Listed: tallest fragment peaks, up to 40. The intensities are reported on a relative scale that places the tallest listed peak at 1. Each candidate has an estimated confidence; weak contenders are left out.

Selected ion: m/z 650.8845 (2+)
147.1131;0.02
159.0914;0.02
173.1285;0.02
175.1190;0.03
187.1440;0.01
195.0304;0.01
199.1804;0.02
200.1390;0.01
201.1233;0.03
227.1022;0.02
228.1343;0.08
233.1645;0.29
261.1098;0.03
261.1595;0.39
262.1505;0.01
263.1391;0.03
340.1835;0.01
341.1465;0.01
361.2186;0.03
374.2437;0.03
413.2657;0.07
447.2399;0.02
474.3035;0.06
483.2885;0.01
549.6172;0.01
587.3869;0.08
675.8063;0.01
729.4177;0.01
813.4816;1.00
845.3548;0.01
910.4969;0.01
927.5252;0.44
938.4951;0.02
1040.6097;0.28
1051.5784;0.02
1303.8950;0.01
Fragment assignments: y1 +R at 175.1190; y2 +S at 262.1505; y3 +V at 361.2186; y4 +I at 474.3035; y5 +L at 587.3869; y7 +PE at 813.4816; y8 +N at 927.5252; y9 +I at 1040.6097; b2 +FL at 261.1595; b3 +I at 374.2437; y8-NH3 at 910.4969; a2 at 233.1645; int. IN-CO at 200.1390; int. PE at 227.1022; int. IN at 228.1343; int. PEL at 340.1835; int. NPE at 341.1465
Sequence: FLINPELIVSR (0.99)
PTMs: none
Formula: C61H101N15O16
Calculated monoisotopic mass: 1299.7551 Da
Precursor error: -0.5 ppm
Intensity explained: 88%
Backbone bonds with an ion: 8 of 10
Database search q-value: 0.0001
Organism: Mus musculus
Observed mass: 1299.754 Da
Order taken from the database: F1-L2, P5-E6

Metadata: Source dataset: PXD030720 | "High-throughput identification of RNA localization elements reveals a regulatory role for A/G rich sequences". In terms of species, the sample is from Mus musculus. Desthiobiotinylated in vitro transcribed RNA probes on streptavidin beads incubated with differentiated CAD or N2a cell lysate; eluates TCA-precipitated, microwave-assisted trypsin digestion; nanoAcquity UPLC with Q Exactive, HCD; MaxQuant label-free. The sample: material: RNA pull-down eluate from differentiated neuronal cell lysate; extract: desthiobiotinylated RNA affinity purification. Peptides were generated by digestion with trypsin. MS used: Q Exactive HF. Fragment peaks have been charge-reduced to 1+ wherever their charge could be determined.